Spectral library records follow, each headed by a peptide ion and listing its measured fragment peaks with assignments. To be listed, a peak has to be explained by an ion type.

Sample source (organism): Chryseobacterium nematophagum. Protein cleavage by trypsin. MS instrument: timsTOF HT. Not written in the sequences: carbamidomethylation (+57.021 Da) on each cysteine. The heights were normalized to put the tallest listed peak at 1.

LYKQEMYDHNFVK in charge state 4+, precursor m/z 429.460
246.18 (I=0.21) "y2"
507.29 (I=0.36) "y4"
583.26 (I=0.11) "y9-NH3^2+"
591.77 (I=0.13) "y9^2+"
644.35 (I=0.58) "y5"
647.27 (I=0.19) "y10-NH3^2+"
655.79 (I=0.21) "y10^2+"
662.35 (I=0.13) "b5"
719.84 (I=0.40) "y11^2+"
741.37 (I=0.12) "y6-H2O"
1053.48 (I=0.14) "y8"
1292.58 (I=1.00) "y10-H2O"
How sure: 0.99